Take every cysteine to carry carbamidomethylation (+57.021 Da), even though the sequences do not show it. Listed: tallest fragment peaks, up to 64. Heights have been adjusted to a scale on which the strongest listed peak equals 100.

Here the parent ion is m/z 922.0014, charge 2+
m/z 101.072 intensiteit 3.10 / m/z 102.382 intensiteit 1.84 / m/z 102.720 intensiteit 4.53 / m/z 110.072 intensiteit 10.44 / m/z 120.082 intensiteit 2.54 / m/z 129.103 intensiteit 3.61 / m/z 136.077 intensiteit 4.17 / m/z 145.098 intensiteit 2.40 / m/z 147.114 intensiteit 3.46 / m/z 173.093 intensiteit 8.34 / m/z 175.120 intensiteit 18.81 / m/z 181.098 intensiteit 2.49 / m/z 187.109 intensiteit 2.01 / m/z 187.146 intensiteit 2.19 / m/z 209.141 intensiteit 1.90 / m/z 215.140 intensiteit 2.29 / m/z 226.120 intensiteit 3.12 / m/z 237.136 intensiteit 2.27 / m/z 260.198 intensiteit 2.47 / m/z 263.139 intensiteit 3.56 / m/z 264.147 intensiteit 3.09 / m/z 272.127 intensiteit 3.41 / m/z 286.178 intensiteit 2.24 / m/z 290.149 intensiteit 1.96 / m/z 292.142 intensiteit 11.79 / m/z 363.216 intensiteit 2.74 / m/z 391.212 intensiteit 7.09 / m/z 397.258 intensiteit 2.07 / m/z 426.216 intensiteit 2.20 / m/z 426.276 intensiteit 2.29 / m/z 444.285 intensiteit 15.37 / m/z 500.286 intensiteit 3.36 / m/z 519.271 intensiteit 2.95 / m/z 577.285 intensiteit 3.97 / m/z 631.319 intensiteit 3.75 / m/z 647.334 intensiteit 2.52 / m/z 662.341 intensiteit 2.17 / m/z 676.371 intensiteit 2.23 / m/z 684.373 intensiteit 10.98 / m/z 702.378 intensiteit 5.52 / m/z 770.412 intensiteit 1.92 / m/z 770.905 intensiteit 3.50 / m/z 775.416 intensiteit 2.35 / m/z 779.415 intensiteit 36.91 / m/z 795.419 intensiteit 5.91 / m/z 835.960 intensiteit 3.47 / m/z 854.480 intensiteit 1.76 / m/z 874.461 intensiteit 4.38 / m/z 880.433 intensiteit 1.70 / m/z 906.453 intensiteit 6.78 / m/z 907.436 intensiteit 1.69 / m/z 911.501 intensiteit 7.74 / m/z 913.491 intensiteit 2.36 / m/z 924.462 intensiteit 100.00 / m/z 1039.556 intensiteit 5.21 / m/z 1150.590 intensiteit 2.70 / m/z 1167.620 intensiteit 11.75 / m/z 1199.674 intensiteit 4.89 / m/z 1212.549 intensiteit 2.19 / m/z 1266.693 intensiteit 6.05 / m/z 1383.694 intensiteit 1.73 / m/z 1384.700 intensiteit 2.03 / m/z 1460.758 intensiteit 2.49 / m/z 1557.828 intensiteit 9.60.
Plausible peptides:
1) TAIPGHVQQGGLPSPIDR (prob. 99%)
Modified residues: none; Molecular formula: C80H131N25O25; Monoisotopic mass: 1841.9748 Da; Cleavages seen: 13 of 17; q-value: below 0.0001
Peak labels:
101.07,immonium Q
110.07,immonium H
145.10,a2
173.09,b2
175.12,y1
286.18,b3
290.15,y2
292.14,int(PGH)
391.21,int(PGHV)
500.29,y4
519.27,int(PGHVQ)
647.33,int(PGHVQQ)
684.37,y6
702.38,y13++
770.41,y15-H2O++
770.91,y15-NH3++
779.42,y15++
835.96,y16++
854.48,y8
911.50,y9
913.49,p-NH3++
1039.56,y10
1150.59,y11-NH3
1167.62,y11
1266.69,y12
1460.76,y14
1557.83,y15

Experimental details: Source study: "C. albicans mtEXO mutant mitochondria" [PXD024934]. Sampled organism(s): Candida albicans. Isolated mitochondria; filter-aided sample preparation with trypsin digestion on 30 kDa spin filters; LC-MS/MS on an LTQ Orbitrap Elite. Conditions of this sample: material: isolated mitochondria; extract: FASP trypsin digest. The digestion used trypsin. Fragmentation: HCD; instrument: LTQ Orbitrap Elite.